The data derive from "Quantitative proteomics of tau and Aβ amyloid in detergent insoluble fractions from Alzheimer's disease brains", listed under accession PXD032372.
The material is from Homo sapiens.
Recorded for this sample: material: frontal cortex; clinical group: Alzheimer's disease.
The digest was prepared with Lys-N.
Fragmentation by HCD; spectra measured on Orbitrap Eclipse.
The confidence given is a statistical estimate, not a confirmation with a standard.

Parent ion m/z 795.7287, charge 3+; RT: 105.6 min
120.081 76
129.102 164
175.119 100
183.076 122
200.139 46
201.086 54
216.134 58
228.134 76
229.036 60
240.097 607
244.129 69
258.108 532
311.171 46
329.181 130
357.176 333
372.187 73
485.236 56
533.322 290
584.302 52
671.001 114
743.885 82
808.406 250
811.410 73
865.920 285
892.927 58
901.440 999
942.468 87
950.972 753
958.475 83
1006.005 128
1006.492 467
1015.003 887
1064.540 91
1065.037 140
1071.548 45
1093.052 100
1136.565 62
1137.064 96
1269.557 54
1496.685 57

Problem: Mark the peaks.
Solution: y1 at 175.119 | y4 at 533.322 | y6 at 811.410 | y7 at 958.475 | y11 2+ at 743.885 | y12 2+ at 808.406 | y13 2+ at 865.920 | y14 2+ at 901.440 | y15 2+ at 950.972 | y16 2+ at 1015.003 | y17 2+ at 1064.540 | y18 2+ at 1093.052 | y19 2+ at 1136.565 | b2 at 201.086 | b3 at 258.108 | b4 at 357.176 | b5 at 485.236 | b6 at 584.302 | y14-NH3 2+ at 892.927 | y15-NH3 2+ at 942.468 | y16-H2O 2+ at 1006.005 | y16-NH3 2+ at 1006.492 | b2-H2O at 183.076 | b3-H2O at 240.097 | a4 at 329.181 | int(VQ-CO) at 200.139 | int(VQ) at 228.134 | int(SGV) at 244.129 | int(SGVQ) at 372.187 | immonium F at 120.081 | y17 2+ 13C at 1065.037 | y19 2+ 13C at 1137.064

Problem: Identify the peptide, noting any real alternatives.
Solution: (+42.01)-ASGVQVADEVC(+57.02)RIFYDMKVR
Match confidence: 99%

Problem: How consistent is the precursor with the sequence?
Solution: By calculation the m/z is 795.7278, which means an error of +1.1 ppm.

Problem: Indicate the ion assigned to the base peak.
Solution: m/z 901.440: y14 2+, the last 14 residues (ADEVCRIFYDMKVR), charge 2+.